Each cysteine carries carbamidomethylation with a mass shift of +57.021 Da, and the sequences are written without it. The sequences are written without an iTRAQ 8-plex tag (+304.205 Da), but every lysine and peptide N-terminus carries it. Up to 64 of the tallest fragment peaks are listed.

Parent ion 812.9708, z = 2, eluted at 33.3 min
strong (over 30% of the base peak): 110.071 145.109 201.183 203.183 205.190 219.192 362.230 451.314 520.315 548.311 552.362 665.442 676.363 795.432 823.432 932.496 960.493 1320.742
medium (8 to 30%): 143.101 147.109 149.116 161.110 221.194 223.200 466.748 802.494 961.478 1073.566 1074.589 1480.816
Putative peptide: GWQFHLTK - confident, 99%
Formula: C63[13C]14H117N19[15N]2O17
Calculated monoisotopic mass: 1623.9347 Da
Bonds covered: 7 of 7
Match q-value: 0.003
Precursor neutral mass: 1623.927 Da
Stretches of unproven order: none
Explained peaks: b3 (676.36); b4 (823.43); b5 (960.49); a2 (520.32); b1 (362.23); y2 (552.36); y3 (665.44); y1 (451.31); immonium H (110.07); a4 (795.43); b2 (548.31); a5 (932.50); y4 (802.49); b6 (1073.57)

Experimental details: Peptides were generated by digestion with trypsin. Acquired on Q Exactive.